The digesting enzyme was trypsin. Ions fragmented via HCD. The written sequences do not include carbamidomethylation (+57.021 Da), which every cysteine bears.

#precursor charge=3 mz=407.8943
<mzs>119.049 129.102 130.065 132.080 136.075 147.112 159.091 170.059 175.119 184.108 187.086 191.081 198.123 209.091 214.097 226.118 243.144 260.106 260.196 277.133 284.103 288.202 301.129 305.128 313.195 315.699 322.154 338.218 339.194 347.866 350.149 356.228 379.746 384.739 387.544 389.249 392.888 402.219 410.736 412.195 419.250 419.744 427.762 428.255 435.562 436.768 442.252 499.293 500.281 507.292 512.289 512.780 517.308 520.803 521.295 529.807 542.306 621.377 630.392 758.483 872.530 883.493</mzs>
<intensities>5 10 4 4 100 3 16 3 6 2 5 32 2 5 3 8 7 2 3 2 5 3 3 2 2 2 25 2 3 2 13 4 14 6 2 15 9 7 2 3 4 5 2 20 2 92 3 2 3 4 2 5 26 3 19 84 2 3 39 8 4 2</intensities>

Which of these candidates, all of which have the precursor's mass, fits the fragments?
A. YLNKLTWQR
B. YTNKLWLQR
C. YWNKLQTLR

Choose C, YWNKLQTLR. In terms of matched b and y ions, the counts are 2 for A, 2 for B and 12 for C.

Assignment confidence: 99%
Explained peaks: 136.08 is Imm-Y, 159.09 is Imm-W, 175.12 is y1, 243.14 is internal NK, 288.20 is y2, 301.13 is internal WN, 315.70 is y5++, 322.15 is a2, 350.15 is b2, 356.23 is internal NKL, 379.75 is y6++, 389.25 is y3, 402.22 is precursor-NH3+++, 427.76 is y7-H2O++, 428.26 is y7-NH3++, 436.77 is y7++, 499.29 is y4-H2O, 500.28 is y4-NH3, 517.31 is y4, 520.80 is y8-H2O++, 521.30 is y8-NH3++, 529.81 is y8++, 542.31 is internal WNKL, 630.39 is y5, 758.48 is y6, 872.53 is y7